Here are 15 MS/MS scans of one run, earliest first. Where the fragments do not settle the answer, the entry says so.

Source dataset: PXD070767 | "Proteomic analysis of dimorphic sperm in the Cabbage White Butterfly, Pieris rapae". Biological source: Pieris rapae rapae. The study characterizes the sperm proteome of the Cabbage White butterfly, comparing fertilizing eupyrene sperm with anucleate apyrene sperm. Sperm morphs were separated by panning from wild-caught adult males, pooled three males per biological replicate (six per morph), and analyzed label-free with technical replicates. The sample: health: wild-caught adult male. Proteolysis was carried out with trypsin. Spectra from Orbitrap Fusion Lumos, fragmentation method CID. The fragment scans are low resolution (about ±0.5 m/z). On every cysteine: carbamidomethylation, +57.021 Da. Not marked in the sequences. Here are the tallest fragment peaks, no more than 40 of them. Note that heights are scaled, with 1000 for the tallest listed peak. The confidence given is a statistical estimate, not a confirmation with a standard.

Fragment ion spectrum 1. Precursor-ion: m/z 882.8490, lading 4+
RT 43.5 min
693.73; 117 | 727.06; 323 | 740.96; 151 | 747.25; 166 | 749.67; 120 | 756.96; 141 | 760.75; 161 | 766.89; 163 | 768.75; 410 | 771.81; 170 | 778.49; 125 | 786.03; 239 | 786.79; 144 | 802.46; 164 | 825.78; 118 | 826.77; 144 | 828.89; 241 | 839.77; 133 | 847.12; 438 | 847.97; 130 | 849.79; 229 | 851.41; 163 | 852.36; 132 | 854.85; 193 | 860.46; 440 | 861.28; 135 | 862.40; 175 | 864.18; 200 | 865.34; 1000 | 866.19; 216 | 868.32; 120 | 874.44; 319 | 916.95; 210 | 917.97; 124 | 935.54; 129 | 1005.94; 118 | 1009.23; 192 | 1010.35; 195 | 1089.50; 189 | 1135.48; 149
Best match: KIDCDDGSDEDTCGQNGLCQPNEYQCANHK (confidence 85%); else another sequence or form (confidence 15%)
Fragment annotation: [(727.06, "y(18)+++"), (747.25, "b(6)"), (916.95, "y(15)++"), (1089.50, "y(18)++"), (1135.48, "b(10)")]

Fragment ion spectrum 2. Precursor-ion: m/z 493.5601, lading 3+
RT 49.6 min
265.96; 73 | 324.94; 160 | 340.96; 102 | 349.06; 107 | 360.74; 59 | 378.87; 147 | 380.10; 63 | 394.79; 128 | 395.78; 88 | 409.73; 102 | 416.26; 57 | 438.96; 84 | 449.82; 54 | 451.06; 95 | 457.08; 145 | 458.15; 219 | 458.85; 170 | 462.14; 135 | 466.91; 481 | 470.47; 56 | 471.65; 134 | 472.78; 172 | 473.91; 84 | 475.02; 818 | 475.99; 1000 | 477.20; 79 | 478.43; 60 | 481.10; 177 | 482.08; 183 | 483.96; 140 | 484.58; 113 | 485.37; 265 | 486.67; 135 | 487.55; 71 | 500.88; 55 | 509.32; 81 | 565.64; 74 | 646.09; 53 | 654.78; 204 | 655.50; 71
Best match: not identified

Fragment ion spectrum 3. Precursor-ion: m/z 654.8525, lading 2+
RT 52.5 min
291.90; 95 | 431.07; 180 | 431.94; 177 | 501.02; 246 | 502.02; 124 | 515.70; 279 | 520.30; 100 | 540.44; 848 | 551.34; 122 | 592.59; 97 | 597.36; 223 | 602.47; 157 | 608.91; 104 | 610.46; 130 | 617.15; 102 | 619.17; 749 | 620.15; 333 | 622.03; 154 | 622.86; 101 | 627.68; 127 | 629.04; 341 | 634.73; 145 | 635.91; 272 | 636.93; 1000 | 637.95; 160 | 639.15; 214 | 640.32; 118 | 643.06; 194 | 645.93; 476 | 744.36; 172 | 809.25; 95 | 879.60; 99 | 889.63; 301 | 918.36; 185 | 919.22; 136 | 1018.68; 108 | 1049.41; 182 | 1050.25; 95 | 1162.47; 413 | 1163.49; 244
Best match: YQVLREEMIK (confidence 70%); else another sequence or form (confidence 30%)
Fragment annotation: [(291.90, "b(2)"), (520.30, "y(4)"), (645.93, "prec-H2O++"), (918.36, "y(7) or b(7)"), (1049.41, "b(8)"), (1050.25, "b(8) isotope"), (1162.47, "b(9)"), (1163.49, "b(9) isotope")]

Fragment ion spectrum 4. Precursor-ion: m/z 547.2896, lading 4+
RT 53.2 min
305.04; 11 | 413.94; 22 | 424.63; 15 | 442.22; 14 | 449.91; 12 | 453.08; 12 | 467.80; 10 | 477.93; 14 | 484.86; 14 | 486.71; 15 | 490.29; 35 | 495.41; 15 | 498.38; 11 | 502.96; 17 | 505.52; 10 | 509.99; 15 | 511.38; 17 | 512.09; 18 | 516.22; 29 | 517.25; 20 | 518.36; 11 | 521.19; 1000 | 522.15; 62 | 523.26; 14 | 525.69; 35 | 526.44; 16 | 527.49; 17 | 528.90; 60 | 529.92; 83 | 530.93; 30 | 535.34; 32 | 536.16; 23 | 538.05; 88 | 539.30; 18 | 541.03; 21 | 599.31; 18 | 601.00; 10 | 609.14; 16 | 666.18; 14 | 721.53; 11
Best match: none found

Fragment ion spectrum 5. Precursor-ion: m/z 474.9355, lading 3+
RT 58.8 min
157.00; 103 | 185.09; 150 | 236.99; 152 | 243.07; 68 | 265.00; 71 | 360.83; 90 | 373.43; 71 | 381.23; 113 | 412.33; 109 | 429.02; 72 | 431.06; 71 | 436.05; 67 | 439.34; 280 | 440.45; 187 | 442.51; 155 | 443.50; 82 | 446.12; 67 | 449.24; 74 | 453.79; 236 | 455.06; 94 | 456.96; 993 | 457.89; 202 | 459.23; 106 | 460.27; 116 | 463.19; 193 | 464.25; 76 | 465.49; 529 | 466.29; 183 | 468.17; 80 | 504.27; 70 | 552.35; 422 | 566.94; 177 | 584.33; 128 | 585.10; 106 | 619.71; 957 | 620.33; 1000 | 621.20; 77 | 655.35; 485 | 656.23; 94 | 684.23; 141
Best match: LAASPLVTLEGHSK (confidence 70%); else another sequence or form (confidence 30%)
Fragment annotation: [(157.00, "a(2)"), (185.09, "b(2)"), (436.05, "y(8)++"), (584.33, "y(11)++"), (620.33, "y(12)++"), (655.35, "y(13)++")]

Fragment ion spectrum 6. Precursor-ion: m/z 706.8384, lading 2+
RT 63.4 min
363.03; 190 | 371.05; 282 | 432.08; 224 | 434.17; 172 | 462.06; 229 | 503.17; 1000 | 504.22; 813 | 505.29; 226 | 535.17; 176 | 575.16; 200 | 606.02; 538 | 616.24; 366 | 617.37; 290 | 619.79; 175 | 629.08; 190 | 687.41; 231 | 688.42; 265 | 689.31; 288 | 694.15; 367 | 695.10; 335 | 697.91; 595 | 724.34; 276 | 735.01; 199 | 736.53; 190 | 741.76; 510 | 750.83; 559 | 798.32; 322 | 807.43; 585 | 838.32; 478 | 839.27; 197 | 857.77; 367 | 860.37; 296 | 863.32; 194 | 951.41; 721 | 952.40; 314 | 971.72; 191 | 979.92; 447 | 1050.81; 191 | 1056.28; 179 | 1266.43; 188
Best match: unassigned

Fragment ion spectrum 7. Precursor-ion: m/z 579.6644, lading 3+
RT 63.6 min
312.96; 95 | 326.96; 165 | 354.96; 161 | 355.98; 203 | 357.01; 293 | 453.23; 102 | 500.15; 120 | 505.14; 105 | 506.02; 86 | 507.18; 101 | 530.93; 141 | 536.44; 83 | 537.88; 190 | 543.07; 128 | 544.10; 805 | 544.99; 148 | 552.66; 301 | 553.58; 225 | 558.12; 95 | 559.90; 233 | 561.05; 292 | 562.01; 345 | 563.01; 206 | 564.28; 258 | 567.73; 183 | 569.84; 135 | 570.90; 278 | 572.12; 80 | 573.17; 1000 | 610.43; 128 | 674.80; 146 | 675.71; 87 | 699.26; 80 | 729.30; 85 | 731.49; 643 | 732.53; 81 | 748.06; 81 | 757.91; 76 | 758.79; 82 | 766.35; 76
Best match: FKIETTTNLKDVLSK (confidence 75%); else another sequence or form (confidence 25%)
Fragment annotation: [(559.90, "y(10)++"), (610.43, "y(11)++"), (674.80, "y(12)++"), (731.49, "y(13)++")]

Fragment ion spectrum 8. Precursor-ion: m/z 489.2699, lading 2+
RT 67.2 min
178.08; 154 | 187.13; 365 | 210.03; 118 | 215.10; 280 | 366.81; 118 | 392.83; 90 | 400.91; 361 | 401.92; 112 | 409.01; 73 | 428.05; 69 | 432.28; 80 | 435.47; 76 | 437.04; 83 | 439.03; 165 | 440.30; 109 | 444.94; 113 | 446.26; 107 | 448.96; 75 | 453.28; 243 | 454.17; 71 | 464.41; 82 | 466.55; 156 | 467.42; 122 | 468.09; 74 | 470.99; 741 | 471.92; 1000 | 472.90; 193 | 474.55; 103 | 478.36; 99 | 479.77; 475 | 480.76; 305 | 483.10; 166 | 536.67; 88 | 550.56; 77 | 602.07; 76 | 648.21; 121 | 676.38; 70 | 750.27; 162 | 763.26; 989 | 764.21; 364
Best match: TLDAMSLVK (confidence 70%); else another sequence or form (confidence 30%)
Fragment annotation: [(187.13, "a(2)"), (215.10, "b(2)"), (400.91, "b(4)"), (401.92, "b(4) isotope"), (428.05, "y(4)-H2O"), (446.26, "y(4)"), (479.77, "prec-H2O++"), (602.07, "b(6)-NH3"), (648.21, "y(6)"), (763.26, "y(7)"), (764.21, "y(7) isotope")]

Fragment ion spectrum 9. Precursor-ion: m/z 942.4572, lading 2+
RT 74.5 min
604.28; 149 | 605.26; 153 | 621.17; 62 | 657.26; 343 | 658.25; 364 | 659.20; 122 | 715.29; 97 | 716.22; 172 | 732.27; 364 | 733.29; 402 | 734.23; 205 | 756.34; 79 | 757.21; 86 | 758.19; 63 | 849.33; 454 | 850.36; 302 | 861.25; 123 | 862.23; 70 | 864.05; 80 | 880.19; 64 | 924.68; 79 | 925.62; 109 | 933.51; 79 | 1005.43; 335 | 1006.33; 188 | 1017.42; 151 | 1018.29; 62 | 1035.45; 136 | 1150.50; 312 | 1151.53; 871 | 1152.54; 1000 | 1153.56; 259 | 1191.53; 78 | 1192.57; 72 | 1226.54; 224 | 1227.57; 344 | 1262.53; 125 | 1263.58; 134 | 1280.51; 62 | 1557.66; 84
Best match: unknown

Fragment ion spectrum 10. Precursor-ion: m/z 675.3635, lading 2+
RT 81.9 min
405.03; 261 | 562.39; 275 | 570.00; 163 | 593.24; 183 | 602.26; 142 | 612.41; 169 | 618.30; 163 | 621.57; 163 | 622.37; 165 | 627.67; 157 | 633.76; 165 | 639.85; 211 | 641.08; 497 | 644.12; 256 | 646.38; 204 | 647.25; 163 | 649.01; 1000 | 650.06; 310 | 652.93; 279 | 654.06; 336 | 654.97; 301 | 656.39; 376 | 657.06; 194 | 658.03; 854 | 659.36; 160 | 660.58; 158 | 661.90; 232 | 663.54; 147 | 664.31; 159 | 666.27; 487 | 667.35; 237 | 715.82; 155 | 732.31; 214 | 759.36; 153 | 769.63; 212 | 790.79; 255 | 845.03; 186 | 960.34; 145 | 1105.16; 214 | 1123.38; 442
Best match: LLYDLDIVEEK (confidence 60%); else another sequence or form (confidence 40%)
Fragment annotation: [(405.03, "y(3)"), (562.39, "y(9)++"), (618.30, "b(5)"), (666.27, "prec-H2O++"), (732.31, "y(6)"), (960.34, "y(8)"), (1123.38, "y(9)")]

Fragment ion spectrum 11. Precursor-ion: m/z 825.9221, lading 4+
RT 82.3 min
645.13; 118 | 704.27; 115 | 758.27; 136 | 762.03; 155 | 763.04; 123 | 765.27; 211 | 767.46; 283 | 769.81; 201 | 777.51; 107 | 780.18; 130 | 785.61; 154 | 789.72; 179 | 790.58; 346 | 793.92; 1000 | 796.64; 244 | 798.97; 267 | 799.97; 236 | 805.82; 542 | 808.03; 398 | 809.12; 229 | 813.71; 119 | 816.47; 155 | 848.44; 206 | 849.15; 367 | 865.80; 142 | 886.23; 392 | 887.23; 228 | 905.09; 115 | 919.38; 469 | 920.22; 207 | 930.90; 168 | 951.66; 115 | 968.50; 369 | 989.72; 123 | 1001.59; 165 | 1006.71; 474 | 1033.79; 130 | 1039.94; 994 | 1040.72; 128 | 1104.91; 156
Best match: AIVDFVLKDPNTEESLEEEDTPLKQELAK (confidence 90%)
Fragment annotation: [(758.27, "b(7)"), (805.82, "y(21)+++"), (865.80, "y(15)++"), (886.23, "y(23)+++ or b(16)++"), (919.38, "y(24)+++"), (968.50, "y(25)+++"), (1001.59, "b(9)"), (1006.71, "y(26)+++ or b(18)-H2O++"), (1039.94, "y(27)+++")]

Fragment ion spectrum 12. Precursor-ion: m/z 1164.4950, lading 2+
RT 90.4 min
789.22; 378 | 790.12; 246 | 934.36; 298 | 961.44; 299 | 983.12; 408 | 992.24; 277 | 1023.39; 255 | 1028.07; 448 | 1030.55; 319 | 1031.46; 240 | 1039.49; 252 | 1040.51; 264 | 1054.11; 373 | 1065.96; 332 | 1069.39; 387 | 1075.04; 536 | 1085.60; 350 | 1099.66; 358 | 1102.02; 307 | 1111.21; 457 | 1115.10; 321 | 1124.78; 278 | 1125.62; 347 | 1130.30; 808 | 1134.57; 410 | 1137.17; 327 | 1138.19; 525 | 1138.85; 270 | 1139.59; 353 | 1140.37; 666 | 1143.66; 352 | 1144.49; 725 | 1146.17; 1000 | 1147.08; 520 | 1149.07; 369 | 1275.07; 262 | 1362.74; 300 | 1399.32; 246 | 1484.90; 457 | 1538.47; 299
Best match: none found

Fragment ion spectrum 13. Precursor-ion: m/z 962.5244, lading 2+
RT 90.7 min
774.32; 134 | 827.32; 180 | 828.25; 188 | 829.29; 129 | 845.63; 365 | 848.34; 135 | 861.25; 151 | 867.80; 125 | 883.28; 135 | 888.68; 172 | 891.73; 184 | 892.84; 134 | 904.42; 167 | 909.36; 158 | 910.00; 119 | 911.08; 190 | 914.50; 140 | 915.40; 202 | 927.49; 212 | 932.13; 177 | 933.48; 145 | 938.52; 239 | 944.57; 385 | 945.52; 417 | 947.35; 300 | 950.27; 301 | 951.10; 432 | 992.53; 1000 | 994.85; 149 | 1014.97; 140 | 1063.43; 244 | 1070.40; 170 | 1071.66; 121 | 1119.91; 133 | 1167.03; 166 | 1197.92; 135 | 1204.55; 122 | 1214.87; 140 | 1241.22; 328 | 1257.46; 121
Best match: AYPITDLSAPIVDPLNPK (confidence 60%); else another sequence or form (confidence 40%)
Fragment annotation: [(774.32, "b(7)"), (845.63, "y(16)++"), (861.25, "b(8)"), (932.13, "b(9)"), (992.53, "y(9)"), (1063.43, "y(10)")]

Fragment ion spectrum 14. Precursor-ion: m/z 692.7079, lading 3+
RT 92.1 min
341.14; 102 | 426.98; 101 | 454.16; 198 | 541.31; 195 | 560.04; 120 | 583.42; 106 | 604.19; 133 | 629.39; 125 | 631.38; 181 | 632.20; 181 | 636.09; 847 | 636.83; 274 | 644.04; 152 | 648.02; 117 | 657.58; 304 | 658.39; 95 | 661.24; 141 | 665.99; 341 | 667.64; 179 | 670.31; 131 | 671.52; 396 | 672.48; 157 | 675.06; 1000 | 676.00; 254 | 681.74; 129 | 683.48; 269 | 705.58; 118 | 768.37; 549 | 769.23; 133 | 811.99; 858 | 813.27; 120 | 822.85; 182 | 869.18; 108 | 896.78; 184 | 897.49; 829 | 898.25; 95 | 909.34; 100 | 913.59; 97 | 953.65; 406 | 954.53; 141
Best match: GILGLSWSPHDPDLLLSAGK (confidence 90%)
Fragment annotation: [(341.14, "b(4)"), (454.16, "b(5)"), (541.31, "b(6)"), (583.42, "y(11)++"), (632.20, "y(12)++"), (636.09, "y(18)+++"), (675.06, "y(13)++"), (683.48, "y(7)-H2O"), (768.37, "y(14)++"), (811.99, "y(15)++"), (913.59, "y(9)"), (953.65, "y(18)++")]

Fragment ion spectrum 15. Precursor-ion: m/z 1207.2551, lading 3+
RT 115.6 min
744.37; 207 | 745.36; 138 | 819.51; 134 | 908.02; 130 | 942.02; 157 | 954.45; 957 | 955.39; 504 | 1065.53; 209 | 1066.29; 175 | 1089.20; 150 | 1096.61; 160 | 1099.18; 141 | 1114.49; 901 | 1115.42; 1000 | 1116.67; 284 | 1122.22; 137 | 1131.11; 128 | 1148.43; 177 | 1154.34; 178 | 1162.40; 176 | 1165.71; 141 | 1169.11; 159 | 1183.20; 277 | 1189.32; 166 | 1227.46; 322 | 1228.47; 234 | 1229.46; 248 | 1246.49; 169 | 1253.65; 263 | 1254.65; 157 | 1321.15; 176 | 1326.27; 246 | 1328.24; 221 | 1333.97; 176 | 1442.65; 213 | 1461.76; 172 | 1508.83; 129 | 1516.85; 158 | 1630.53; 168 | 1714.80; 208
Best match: YLCDM[Oxidation]PANVM[Oxidation]TPAGLAQEALDVLCPLGVQVSVR (confidence 90%)
Fragment annotation: [(744.37, "y(7)"), (942.02, "y(17)++"), (954.45, "y(9)"), (955.39, "y(9) isotope"), (1114.49, "y(10)"), (1227.46, "y(11) or b(10)"), (1253.65, "b(23)++"), (1328.24, "b(11)"), (1333.97, "b(24)++"), (1461.76, "y(28)++"), (1516.85, "b(28)++"), (1630.53, "b(30)++")]